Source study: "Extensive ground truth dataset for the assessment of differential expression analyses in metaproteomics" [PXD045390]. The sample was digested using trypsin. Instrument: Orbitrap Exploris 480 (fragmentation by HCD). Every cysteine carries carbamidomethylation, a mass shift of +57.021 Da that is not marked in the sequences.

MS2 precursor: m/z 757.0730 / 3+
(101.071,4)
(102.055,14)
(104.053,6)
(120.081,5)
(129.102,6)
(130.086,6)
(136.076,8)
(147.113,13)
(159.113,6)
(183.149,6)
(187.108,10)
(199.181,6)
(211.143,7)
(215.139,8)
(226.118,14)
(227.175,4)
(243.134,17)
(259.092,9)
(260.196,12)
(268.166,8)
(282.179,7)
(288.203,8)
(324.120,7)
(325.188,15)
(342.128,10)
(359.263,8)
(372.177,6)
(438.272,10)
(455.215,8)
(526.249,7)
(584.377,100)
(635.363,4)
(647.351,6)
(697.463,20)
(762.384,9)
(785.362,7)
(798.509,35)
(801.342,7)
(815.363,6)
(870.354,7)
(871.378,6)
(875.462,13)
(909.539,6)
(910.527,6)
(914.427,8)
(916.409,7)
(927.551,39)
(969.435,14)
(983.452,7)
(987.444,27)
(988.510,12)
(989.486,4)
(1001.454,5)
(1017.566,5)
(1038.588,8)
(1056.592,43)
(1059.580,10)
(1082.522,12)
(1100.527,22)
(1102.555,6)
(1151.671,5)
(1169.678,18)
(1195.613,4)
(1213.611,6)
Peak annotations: 147.11 y(1) +K, 260.20 y(2) +L, 359.26 y(3) +V, 584.38 y(5) +PQ, 697.46 y(6) +L, 798.51 y(7) +T, 927.55 y(8) +E, 1056.59 y(9) +E, 1169.68 y(10) +L, 187.11 b(2) +VS, 785.36 b(8), 916.41 b(9) +M, 987.44 b(10) +A, 1100.53 b(11) +L, 1213.61 b(12) +L, 129.10 y(1)-H2O, 130.09 y(1)-NH3, 909.54 y(8)-H2O, 910.53 y(8)-NH3, 1038.59 y(9)-H2O, 1151.67 y(10)-H2O, 268.17 b(3)-H2O, 325.19 b(4)-H2O, 969.44 b(10)-H2O, 1082.52 b(11)-H2O, 159.11 a(2), 183.15 int. LP-CO, 199.18 int. LL-CO, 211.14 int. LP, 215.14 int. TL, 226.12 int. PQ, 227.18 int. LL, 243.13 int. LE, 259.09 int. EE, 372.18 int. LEE, 438.27 int. LPQV, 101.07 imm. Q, 102.06 imm. E, 104.05 imm. M
Proposed peptide: VSVGPETDMALLEETLPQVLK
Posterior probability: 99%
PTMs: none
Elemental formula: C100H169N23O34S
Theoretical neutral mass: 2268.1923 Da
Intensity explained: 76%
Bonds covered: 13 of 20
Neutral mass: 2268.197 Da
Stretches of unproven order: V1-S2, V3-D8, P17-Q18
Another precursor seems to contribute: DEPLAILDFPDIR, charge 2, m/z 757.40; its peaks: 288.20 y(2), 342.13 b(3), 455.22 b(4), 526.25 b(5), 647.35 y(5), 875.46 y(7), 1059.58 y(9)